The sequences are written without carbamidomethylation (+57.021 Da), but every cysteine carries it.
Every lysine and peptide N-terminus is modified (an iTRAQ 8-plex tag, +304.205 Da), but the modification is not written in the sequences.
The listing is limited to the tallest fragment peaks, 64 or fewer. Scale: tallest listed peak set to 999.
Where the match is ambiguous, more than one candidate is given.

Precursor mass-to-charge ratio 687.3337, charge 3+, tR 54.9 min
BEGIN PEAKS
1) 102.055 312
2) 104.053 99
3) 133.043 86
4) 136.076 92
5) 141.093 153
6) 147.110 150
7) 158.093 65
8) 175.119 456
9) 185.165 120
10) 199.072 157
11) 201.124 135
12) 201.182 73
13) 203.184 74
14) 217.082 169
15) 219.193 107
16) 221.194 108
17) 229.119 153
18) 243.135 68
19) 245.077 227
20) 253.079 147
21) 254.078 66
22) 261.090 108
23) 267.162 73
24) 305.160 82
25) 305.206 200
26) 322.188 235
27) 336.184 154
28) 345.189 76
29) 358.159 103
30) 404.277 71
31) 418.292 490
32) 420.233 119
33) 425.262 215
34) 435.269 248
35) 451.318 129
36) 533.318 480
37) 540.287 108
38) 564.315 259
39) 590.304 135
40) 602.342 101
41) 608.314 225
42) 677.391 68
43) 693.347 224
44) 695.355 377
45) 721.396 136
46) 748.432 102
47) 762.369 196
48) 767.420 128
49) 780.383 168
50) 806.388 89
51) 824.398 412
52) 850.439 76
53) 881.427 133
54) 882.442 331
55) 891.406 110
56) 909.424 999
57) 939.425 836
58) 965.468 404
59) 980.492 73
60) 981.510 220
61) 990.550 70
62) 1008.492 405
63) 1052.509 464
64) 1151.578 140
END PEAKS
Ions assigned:
y1: 175.119
y2: 322.188
y3: 435.269
y4: 564.315
y5: 695.355
y6: 824.398
y7: 939.425
y8: 1052.509
y9: 1151.578
b2: 533.318
b4: 780.383
b5: 909.424
b6: 1008.492
y1-NH3: 158.093
y2-NH3: 305.160
y6-H2O: 806.388
b4-H2O: 762.369
SE-H2O internal: 199.072
EV-CO internal: 201.124
SE internal: 217.082
EV internal: 229.119
EL internal: 243.135
DE internal: 245.077
EM internal: 261.090
IDE internal: 358.159
immonium E: 102.055
immonium M: 104.053
immonium C(cam): 133.043
Suggested sequence: IDCSEVIDEMELFR, probability 0.99
Modifications: only the fixed ones; Calculated mass: 2058.9909 Da; Precursor mass error: -5.6 ppm; Share of listed intensity explained: 59%; Bond coverage: 11 of 13; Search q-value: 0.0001; Protein: Oplophorus-luciferin 2-monooxygenase non-catalytic subunit (C7M84_006288, A0A3R7P4H1); Protein positions: 66-79; Specificity: one end was not made by the enzyme; Order not shown by the fragments: I1-D2, C3-S4

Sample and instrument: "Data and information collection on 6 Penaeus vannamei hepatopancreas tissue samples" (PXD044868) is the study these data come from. Organism of origin: Penaeus vannamei. The sample: material: hepatopancreas; treatment: white spot syndrome virus infection; time: 12 h post infection. Proteolysis: trypsin. Note that the instrument was Q Exactive HF.